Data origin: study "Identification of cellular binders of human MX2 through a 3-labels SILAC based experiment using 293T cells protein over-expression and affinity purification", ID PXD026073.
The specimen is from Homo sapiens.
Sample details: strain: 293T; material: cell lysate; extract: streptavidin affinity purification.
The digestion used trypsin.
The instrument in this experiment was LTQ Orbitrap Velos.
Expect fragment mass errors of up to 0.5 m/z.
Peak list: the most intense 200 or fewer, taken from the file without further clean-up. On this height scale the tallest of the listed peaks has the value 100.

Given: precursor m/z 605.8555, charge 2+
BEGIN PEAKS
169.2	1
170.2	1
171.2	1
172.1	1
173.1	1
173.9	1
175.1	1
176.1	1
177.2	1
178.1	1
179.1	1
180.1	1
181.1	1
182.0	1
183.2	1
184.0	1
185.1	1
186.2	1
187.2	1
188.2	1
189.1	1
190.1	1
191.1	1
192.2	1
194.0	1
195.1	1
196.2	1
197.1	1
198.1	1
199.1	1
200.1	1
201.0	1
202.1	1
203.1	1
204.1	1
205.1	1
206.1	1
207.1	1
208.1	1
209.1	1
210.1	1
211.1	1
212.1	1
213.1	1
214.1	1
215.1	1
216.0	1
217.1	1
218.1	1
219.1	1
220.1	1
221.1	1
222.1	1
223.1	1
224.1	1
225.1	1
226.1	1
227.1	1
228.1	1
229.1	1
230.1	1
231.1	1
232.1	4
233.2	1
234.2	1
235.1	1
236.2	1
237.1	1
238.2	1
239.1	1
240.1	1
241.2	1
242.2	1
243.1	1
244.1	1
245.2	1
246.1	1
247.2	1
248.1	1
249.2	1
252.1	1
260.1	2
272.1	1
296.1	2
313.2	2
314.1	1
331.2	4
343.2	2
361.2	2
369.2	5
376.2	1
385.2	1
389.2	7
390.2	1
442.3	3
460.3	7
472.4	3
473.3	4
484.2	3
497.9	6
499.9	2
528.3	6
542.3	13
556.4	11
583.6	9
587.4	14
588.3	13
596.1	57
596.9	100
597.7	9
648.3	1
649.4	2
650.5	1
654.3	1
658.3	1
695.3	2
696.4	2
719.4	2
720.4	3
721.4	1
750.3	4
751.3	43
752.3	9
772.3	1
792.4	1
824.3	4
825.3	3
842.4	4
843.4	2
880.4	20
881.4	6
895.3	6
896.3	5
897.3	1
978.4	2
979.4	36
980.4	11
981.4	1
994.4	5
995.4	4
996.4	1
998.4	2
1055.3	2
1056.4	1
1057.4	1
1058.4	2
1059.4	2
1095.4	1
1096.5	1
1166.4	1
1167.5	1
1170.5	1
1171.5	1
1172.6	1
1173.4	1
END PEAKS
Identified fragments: 369.2: y3, 484.2: y4, 751.3: y7, 880.4: y8, 979.4: y9, 556.4: y10 2+, 232.1: b2, 331.2: b3, 460.3: b4, 842.4: b8, 442.3: b4-H2O, 596.9: precursor-H2O 2+, 752.3: y7 isotope, 843.4: b8 isotope, 881.4: y8 isotope, 980.4: y9 isotope
Interpretation: VK[Label:2H(4)]VEPAVDTSR[Label:13C(6)]
Conf.: 99%
PTMs: a SILAC label on K2 and a heavy SILAC label on R11
Calculated monoisotopic mass: 1209.6962 Da
Matched intensity: 52%
Bond coverage: 6 of 10
Neutral mass: 1209.696 Da